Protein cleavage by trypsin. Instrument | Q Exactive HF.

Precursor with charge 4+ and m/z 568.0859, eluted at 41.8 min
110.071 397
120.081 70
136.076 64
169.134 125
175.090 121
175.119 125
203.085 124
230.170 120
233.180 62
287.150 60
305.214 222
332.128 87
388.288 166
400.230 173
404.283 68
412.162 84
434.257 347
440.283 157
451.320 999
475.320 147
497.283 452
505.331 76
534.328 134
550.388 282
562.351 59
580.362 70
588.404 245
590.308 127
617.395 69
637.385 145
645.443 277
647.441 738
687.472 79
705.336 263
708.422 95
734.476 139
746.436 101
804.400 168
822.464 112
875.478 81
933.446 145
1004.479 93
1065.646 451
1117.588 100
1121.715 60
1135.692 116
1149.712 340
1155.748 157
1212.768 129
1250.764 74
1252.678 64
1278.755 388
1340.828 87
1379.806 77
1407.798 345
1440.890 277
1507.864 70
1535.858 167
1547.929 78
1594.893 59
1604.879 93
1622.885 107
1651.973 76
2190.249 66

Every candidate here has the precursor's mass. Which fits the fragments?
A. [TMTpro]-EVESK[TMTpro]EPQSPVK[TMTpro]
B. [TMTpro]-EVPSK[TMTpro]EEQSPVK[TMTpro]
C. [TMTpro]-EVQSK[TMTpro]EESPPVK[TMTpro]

The answer is B. Match counts for b and y ions: 8 for A, 10 for B and 5 for C.

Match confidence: 99%
Annotated peaks:
whole tag 305.214
b1 434.257
y1 451.320
a2 505.331
y2 550.388
internal-PSK[TMTpro] 617.395
y3 647.441
y4 734.476
internal-PSK[TMTpro]E 746.436
internal-PSK[TMTpro]EE 875.478
a5 1121.715
b5 1149.712
a6 1250.764
b6 1278.755
a7 1379.806
b7 1407.798
a8 1507.864
b8 1535.858
a9 1594.893
b9-18 1604.879
b9 1622.885